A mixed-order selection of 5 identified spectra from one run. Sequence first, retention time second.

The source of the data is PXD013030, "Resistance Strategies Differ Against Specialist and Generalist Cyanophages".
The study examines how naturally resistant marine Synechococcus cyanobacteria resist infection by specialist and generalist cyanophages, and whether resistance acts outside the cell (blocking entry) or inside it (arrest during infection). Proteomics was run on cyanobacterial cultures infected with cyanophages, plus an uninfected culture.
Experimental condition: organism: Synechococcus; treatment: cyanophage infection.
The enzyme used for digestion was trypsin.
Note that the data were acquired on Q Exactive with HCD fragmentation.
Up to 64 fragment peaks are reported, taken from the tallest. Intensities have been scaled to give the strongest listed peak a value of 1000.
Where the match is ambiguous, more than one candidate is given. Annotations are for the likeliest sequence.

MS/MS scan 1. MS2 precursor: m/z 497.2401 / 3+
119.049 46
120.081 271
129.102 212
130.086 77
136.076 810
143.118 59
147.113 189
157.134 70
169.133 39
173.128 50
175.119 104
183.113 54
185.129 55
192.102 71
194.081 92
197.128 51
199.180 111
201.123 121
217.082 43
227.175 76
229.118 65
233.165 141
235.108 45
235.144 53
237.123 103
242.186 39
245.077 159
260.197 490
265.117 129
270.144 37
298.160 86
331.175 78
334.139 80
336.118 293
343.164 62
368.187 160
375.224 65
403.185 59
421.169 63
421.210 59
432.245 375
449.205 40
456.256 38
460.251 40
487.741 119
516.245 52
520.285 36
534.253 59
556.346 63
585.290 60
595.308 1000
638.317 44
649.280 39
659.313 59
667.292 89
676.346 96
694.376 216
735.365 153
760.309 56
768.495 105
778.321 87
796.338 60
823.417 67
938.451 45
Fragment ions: 595.308 = y5, 136.076 = imm(Y), 260.197 = y2, 432.245 = y4, 336.118 = int(YGD), 694.376 = y6, 129.102 = y1-H2O, 147.113 = y1, 245.077 = int(DE), 265.117 = b2, 201.123 = int(SL), 237.123 = a2, 667.292 = b6, 778.321 = b7-H2O, 298.160 = y5(2+), 334.139 = b3-H2O, 130.086 = y1-NH3, 823.417 = y7, 229.118 = int(LD), 375.224 = y3, 421.169 = b4-H2O, 796.338 = b7, 534.253 = b5-H2O, 183.113 = int(SL-H2O), 173.128 = int(SL-CO), 938.451 = y8, 217.082 = int(DE-CO), 449.205 = int(EVYG), 649.280 = b6-H2O, 242.186 = y2-H2O
ID: YTSSLDEVYGDLK
Match confidence: almost certain
tR = 147.9 min

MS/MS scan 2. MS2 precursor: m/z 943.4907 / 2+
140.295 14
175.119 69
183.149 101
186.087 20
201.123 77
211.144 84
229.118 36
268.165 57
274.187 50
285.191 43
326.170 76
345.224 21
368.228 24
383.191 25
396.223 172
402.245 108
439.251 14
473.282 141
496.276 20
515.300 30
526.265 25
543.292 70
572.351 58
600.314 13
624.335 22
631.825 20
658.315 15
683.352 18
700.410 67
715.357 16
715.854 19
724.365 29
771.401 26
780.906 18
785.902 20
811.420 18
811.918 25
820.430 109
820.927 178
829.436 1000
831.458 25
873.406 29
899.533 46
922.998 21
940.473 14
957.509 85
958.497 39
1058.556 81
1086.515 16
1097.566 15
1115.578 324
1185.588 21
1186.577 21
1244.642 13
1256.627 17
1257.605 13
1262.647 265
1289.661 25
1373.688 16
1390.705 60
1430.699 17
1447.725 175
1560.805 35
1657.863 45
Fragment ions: 829.436 = y16(2+), 1115.578 = y11, 1262.647 = y12, 820.927 = y16-NH3(2+), 1447.725 = y14, 396.223 = int(PLGQ), 473.282 = y5, 820.430 = y16-H2O(2+), 402.245 = y4, 183.149 = int(IP-CO), 957.509 = y9, 211.144 = int(IP), 1058.556 = y10, 201.123 = a2, 326.170 = b3, 543.292 = int(PLGQF), 175.119 = y1, 700.410 = y7, 1390.705 = y13, 572.351 = y6, 268.165 = int(PLG), 274.187 = y2, 1657.863 = y16, 229.118 = b2, 1560.805 = y15, 724.365 = y14(2+), 771.401 = b7, 624.335 = b6, 345.224 = y3, 1186.577 = b11, 631.825 = y12(2+), 186.087 = int(GQ), 496.276 = b5, 715.854 = y14-NH3(2+), 780.906 = y15(2+), 1430.699 = y14-NH3, 715.357 = y14-H2O(2+), 1373.688 = y13-NH3, 1097.566 = y11-H2O, 439.251 = b4, 600.314 = int(PLGQFG), 1244.642 = y12-H2O
ID: DIPLGQFGTQEQVAGAVR
Match confidence: almost certain
tR = 158.1 min

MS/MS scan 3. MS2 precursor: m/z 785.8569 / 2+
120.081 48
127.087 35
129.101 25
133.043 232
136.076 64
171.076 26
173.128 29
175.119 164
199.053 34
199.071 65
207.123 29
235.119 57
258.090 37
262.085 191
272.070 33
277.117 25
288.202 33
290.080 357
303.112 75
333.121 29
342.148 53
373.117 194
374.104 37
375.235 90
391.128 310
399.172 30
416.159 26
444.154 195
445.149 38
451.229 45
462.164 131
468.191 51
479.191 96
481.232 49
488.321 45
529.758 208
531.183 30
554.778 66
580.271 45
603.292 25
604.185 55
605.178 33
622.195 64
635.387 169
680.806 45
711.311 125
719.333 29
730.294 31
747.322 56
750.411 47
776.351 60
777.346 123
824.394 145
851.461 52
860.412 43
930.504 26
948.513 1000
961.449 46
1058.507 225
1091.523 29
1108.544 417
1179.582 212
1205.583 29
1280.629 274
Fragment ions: 1058.507 = y8, 529.758 = y8(2+), 175.119 = y1, 824.394 = y6, 711.311 = y5, 777.346 = p-NH3(2+), 303.112 = int(MGN), 747.322 = b7, 342.148 = b3, 481.232 = y7(2+), 120.081 = imm(F), 961.449 = y7, 451.229 = y3, 680.806 = y11(2+), 580.271 = y4, 860.412 = b8, 730.294 = b7-NH3, 399.172 = b4, 719.333 = a7
ID: (-17.03)-QVMGNPHLMEFER
Match confidence: almost certain
Probably mixed in: C(+57.02)ETAC(+57.02)PTDFLSIR, charge 2, m/z 785.35; its peaks: 288.202 = y2, 290.080 = b2, 375.235 = y3, 391.128 = b3, 462.164 = b4, 488.321 = y4, 622.195 = b5, 635.387 = y5, 750.411 = y6, 851.461 = y7, 948.513 = y8, 1108.544 = y9, 1179.582 = y10, 1280.629 = y11
tR = 157.1 min

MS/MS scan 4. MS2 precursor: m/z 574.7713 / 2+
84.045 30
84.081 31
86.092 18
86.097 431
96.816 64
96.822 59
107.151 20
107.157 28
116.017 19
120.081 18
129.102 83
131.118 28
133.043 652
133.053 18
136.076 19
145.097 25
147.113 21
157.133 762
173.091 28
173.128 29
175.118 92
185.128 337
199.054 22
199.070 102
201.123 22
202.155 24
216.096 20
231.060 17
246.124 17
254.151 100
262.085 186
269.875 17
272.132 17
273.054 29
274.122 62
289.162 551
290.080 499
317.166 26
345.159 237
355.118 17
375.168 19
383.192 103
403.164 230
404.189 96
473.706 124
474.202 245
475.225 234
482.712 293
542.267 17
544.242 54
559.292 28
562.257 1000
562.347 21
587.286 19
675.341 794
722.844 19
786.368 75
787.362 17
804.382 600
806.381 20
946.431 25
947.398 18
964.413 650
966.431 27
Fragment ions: 562.257 = y5, 675.341 = y6, 157.133 = a2, 133.043 = imm(C(cam)), 964.413 = y8, 804.382 = y7, 289.162 = y2, 290.080 = int(C(+57.02)E), 86.097 = imm(L/I), 185.128 = b2, 482.712 = y8(2+), 474.202 = b4, 345.159 = b3, 475.225 = y4, 403.164 = int(LC(+57.02)E), 262.085 = int(C(+57.02)E-CO), 473.706 = y8-H2O(2+), 404.189 = y3, 175.118 = y1, 786.368 = y7-H2O, 274.122 = int(LC(+57.02)), 544.242 = y5-H2O, 84.045 = imm(E-H2O), 173.128 = int(LS-CO), 559.292 = a5, 317.166 = a3, 201.123 = int(LS), 587.286 = b5, 246.124 = int(LC(+57.02)-CO), 787.362 = y7-NH3, 272.132 = y2-NH3
ID: ALC(+57.02)ELSADNR
Match confidence: almost certain
tR = 69.7 min

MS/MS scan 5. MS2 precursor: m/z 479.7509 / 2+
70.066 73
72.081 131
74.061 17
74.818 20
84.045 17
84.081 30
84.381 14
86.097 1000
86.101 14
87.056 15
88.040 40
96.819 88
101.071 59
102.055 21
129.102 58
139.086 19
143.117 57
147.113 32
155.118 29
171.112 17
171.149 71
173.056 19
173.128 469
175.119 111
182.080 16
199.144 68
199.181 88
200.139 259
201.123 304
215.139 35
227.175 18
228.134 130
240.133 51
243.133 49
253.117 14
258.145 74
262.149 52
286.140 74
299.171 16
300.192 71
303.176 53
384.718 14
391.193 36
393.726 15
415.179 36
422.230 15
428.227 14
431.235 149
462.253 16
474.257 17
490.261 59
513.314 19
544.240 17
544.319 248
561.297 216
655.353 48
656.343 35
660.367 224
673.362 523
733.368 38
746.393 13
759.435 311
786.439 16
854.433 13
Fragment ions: 86.097 = imm(L/I), 673.362 = y5, 544.319 = y4, 431.235 = y3, 175.119 = y1, 286.140 = b3, 258.145 = a3, 101.071 = imm(Q), 143.117 = int(GI-CO), 303.176 = y2, 243.133 = int(IE), 655.353 = y5-H2O, 88.040 = a1, 415.179 = b4, 215.139 = int(IE-CO), 102.055 = imm(E), 173.056 = b2, 171.112 = int(GI), 84.045 = imm(E-H2O), 786.439 = y6, 393.726 = y6(2+), 384.718 = y6-H2O(2+)
ID: DGIELQQR
Match confidence: almost certain
Probably mixed in: TVVVAVESR, charge 2, m/z 480.28; its peaks: 201.123 = b2, 262.149 = y2, 300.192 = b3, 391.193 = y3, 490.261 = y4, 561.297 = y5, 660.367 = y6, 759.435 = y7
tR = 69.2 min